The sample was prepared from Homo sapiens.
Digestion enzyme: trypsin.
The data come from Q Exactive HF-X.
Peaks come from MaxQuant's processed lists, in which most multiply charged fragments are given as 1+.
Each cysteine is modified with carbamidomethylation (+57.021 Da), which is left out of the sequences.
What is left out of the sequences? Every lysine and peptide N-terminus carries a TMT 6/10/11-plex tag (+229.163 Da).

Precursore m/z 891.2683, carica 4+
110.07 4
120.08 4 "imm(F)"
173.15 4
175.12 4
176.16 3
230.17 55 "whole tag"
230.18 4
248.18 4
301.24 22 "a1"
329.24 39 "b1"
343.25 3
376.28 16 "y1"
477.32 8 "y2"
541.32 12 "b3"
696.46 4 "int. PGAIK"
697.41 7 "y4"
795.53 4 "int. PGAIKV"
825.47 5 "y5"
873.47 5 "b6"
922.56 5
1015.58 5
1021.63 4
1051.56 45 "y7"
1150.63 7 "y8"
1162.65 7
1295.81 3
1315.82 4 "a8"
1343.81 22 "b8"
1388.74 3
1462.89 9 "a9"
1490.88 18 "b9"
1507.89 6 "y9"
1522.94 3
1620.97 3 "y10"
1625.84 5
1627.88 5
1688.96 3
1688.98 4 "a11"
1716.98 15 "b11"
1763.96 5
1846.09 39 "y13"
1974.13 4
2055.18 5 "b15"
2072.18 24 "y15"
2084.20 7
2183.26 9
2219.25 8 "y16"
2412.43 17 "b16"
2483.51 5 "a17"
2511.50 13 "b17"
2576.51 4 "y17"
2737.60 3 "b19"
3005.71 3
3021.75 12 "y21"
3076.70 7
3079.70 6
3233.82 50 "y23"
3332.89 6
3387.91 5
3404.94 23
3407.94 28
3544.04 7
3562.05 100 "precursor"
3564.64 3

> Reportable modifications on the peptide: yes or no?
Modifications to report: none.

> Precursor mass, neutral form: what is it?
It comes to 3561.044 Da, via (m/z − 1.00728) × 4.

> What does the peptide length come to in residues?
Length: 24 residues.

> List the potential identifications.
  VPDQGFIKFPEPGAIKVPEQGYTK, probability 99%

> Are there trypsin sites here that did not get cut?
Cleavage was missed after K8 and K16, for a total of 2.

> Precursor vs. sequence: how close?
The m/z should be 891.2677 in theory, so the error is +0.6 ppm.

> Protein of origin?
Small proline-rich protein 3 (SPRR3, Q9UBC9), residues 117 to 140.

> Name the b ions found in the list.
b1, b3, b6, b8, b9, b11, b15, b16, b17 and b19.